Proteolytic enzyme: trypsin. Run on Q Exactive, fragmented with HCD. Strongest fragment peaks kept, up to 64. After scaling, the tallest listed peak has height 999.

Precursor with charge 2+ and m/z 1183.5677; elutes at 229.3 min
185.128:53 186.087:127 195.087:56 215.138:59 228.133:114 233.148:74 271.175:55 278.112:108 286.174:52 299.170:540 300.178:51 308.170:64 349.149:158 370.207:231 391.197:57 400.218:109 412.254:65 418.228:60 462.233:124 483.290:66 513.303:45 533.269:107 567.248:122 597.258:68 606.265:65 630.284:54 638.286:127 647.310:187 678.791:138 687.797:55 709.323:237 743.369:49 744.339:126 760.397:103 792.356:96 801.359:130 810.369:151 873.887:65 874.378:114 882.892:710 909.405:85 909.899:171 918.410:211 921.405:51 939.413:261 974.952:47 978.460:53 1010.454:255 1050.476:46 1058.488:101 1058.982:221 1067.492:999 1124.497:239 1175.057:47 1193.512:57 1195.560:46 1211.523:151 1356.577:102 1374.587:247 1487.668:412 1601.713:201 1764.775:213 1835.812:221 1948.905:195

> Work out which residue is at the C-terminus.
Threonine, written T.

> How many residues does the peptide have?
Its length is 23 residues.

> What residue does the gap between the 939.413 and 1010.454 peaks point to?
Subtraction gives 71.041, which matches the residue mass of alanine (A) (71.037).

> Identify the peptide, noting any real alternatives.
HGLSGDAATEANSYINYAINALT (0.99)

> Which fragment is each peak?
y2 233.148
y4 418.228
b2 195.087
b3 308.170
b6 567.248
b7 638.286
b8 709.323
b9 810.369
b10 939.413
b11 1010.454
b12 1124.497
b13 1211.523
b13^2+ 606.265
b14 1374.587
b14^2+ 687.797
b15 1487.668
b15^2+ 744.339
b16 1601.713
b16^2+ 801.359
b17 1764.775
b17^2+ 882.892
b18 1835.812
b18^2+ 918.410
b19 1948.905
b19^2+ 974.952
b21^2+ 1067.492
y2-H2O 215.138
y3-H2O 286.174
y4-H2O 400.218
y5-H2O 513.303
b9-H2O 792.356
b10-H2O 921.405
b13-H2O 1193.512
b13-H2O^2+ 597.258
b14-H2O 1356.577
b14-H2O^2+ 678.791
b17-H2O^2+ 873.887
b17-NH3^2+ 874.378
b18-H2O^2+ 909.405
b18-NH3^2+ 909.899
b21-H2O^2+ 1058.488
b21-NH3^2+ 1058.982
precursor-NH3^2+ 1175.057
int. AI 185.128
int. AN 186.087
int. IN 228.133
int. NY 278.112
int. AIN 299.170
int. NYA 349.149
int. AINA 370.207
int. YIN 391.197
int. INAL 412.254
int. INYA 462.233